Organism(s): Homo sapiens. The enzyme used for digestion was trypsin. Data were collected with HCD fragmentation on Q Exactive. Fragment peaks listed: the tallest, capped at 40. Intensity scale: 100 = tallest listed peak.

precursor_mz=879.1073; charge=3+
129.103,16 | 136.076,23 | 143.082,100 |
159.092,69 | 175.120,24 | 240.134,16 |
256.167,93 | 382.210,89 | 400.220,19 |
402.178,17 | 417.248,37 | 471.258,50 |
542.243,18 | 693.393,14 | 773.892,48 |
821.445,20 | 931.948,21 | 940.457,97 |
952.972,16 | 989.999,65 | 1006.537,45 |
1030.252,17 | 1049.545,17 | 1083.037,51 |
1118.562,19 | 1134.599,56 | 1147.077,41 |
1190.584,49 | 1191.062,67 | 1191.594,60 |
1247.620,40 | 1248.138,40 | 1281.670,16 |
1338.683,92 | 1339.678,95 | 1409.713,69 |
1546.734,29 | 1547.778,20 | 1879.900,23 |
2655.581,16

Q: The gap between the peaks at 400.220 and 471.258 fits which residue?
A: The difference is 71.038, which corresponds to alanine (A), residue mass 71.037.

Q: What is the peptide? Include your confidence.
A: [+43.0058]-VLSGAWVGFEHAGFQGQQYILER (85%)

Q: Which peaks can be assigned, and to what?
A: immonium Y 136.076 | b1 143.082 | immonium W 159.092 | y1 175.120 | b2 256.167 | b4-H2O 382.210 | b4 400.220 | int. SGAW 402.178 | y3 417.248 | b5 471.258 | y5 693.393 | y13++ 773.892 | y6 821.445 | y16-NH3++ 931.948 | y16++ 940.457 | y17++ 989.999 | y8 1006.537 | y18++ 1083.037 | y19++ 1118.562 | y9 1134.599 | y20++ 1147.077 | y21++ 1190.584 | y10 1281.670 | y11 1338.683 | y11 13C 1339.678 | y12 1409.713 | y16 1879.900

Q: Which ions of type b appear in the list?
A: b1, b2, b4 and b5.

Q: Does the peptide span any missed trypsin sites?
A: None.

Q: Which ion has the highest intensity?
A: The signal at m/z 143.082 is annotated b1: the first residue (V), charge 1+.